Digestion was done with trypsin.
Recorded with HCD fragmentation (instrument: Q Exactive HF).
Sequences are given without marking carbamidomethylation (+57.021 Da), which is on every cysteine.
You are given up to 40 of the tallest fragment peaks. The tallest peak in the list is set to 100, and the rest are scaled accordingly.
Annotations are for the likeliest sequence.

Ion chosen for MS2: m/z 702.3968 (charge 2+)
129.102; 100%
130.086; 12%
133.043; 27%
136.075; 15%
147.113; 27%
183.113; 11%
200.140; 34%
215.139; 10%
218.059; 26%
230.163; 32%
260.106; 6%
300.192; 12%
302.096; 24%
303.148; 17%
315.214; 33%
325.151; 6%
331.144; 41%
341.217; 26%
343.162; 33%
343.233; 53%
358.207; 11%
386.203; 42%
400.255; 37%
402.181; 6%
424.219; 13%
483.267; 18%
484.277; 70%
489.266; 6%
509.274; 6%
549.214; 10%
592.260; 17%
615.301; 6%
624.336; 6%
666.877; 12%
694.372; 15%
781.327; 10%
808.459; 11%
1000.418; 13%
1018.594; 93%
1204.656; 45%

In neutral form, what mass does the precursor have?
First m/z − 1.00728, then × 2: 1402.779 Da.

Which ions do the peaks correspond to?
y1-18 (129.102), y1-17 (130.086), immonium Y (136.075), y1 (147.113), b2-17 (183.113), b2 (200.140), a4 (358.207), b4 (386.203), y4 (424.219), y6 (624.336), y13^2 (666.877), y8 (808.459), y10 (1018.594), y12 (1204.656)

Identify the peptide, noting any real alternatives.
AKGEPIIATVGGYK, 99%

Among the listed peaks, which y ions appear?
y1, y4, y6, y8, y10, y12 and y13.

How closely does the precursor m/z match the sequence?
The expected m/z is 702.3983, making the error -2.1 ppm.

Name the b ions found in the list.
b2 and b4.

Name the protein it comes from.
Hydrolase (BSQ49_03100, A0A3Q8C908, Liquorilactobacillus hordei), residues 48 to 61.